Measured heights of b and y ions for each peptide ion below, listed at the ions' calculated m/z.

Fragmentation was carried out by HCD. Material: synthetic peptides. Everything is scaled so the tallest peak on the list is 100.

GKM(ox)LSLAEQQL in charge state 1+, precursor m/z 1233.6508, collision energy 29
446.243   15 <b4>
533.275   27 <b5>
646.359   56 <b6>
717.396   58 <b7>
846.439   78 <b8>
974.498   96 <b9>
1048.534   13 <y9>
1102.556   100 <b10>

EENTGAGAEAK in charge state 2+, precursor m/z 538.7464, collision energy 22
147.113   5 <y1>
218.150   21 <y2>
259.092   24 <b2>
347.193   15 <y3>
409.704   18 <y9^2+>
418.230   11 <y4>
474.183   4 <b4>
475.251   66 <y5>
546.288   24 <y6>
603.310   100 <y7>
704.357   26 <y8>
818.400   40 <y9>

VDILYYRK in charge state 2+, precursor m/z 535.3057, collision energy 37
147.113   14 <y1>
215.103   42 <b2>
303.214   5 <y2>
315.174   4 <y4^2+>
328.187   20 <b3>
371.716   8 <y5^2+>
428.258   7 <y6^2+>
466.277   22 <y3>
629.341   89 <y4>
742.425   100 <y5>
767.397   3 <b6>
855.509   40 <y6>
970.536   43 <y7>

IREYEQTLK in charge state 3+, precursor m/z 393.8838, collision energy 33
147.113   100 <y1>
260.197   38 <y2>
270.192   36 <b2>
346.174   3 <b5^2+>
361.245   31 <y3>
399.235   79 <b3>
489.303   19 <y4>
533.780   10 <y8^2+>
562.298   71 <b4>
618.346   8 <y5>
691.341   34 <b5>
819.400   2 <b6>
920.447   3 <b7>

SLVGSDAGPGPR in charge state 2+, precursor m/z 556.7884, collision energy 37
175.119   2 <y1>
201.123   80 <b2>
272.172   3 <y2>
300.192   4 <b3>
357.213   1 <b4>
426.246   13 <y4>
483.267   22 <y5>
554.305   54 <y6>
669.331   14 <y7>
756.363   19 <y8>
813.385   100 <y9>
912.453   44 <y10>

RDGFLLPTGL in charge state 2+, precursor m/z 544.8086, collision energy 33
132.102   11 <y1>
189.123   18 <y2>
290.171   12 <y3>
351.700   1 <b6^2+>
387.224   58 <y4>
476.225   6 <b4>
500.308   3 <y5>
589.309   37 <b5>
702.393   100 <b6>
900.494   8 <b8>
957.515   6 <b9>

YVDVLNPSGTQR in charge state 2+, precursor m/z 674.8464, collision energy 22
175.119   2 <y1>
263.139   21 <b2>
303.178   1 <y2>
378.166   30 <b3>
404.225   1 <y3>
436.733   1 <y8^2+>
461.247   4 <y4>
477.234   30 <b4>
543.781   7 <y10^2+>
548.279   4 <y5>
590.318   24 <b5>
593.315   2 <y11^2+>
645.331   100 <y6>
704.361   27 <b6>
759.374   65 <y7>
872.458   43 <y8>
971.527   8 <y9>
1086.554   32 <y10>

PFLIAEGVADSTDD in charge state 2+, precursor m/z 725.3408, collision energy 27
134.045   28 <y1>
245.128   56 <b2>
249.072   100 <y2>
350.119   29 <y3>
358.213   97 <b3>
437.151   23 <y4>
471.297   48 <b4>
542.334   37 <b5>
552.178   22 <y5>
623.216   63 <y6>
671.376   54 <b6>
728.398   72 <b7>
827.466   71 <b8>
898.503   27 <b9>
908.348   16 <y9>
979.385   19 <y10>
1013.530   36 <b10>